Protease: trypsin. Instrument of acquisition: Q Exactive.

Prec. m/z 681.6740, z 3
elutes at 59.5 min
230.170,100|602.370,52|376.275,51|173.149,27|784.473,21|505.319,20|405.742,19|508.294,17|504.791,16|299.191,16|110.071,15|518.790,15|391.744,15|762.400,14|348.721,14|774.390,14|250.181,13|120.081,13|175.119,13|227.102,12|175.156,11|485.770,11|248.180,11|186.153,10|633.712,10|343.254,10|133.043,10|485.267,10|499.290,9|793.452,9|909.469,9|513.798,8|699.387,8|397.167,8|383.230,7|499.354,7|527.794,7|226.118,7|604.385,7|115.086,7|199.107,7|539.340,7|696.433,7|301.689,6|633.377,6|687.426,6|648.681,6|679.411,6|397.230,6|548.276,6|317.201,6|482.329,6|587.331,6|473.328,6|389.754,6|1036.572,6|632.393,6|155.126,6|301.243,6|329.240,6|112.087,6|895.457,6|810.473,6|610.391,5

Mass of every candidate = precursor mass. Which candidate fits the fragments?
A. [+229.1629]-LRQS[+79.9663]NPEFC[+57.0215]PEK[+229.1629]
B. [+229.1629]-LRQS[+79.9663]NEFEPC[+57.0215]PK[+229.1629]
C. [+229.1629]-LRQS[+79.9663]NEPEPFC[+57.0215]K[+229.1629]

Answer: A

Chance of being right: 0.99
Ions assigned:
* 230.17 = cleaved tag
* 602.37 = y3
* 376.28 = y1
* 505.32 = y2
* 405.74 = b5-H3PO4 2+
* 518.79 = b7-H3PO4 2+
* 762.40 = y4
* 348.72 = b4-H3PO4 2+
* 250.18 = b2 2+
* 120.08 = imm F
* 343.25 = b1
* 133.04 = imm C(cam)
* 909.47 = y5
* 499.35 = b2
* 696.43 = b4-H3PO4
* 301.69 = y3 2+
* 482.33 = b2-NH3
* 1036.57 = b7-H3PO4
* 112.09 = imm R-NH3
* 810.47 = b5-H3PO4
* 610.39 = b3-NH3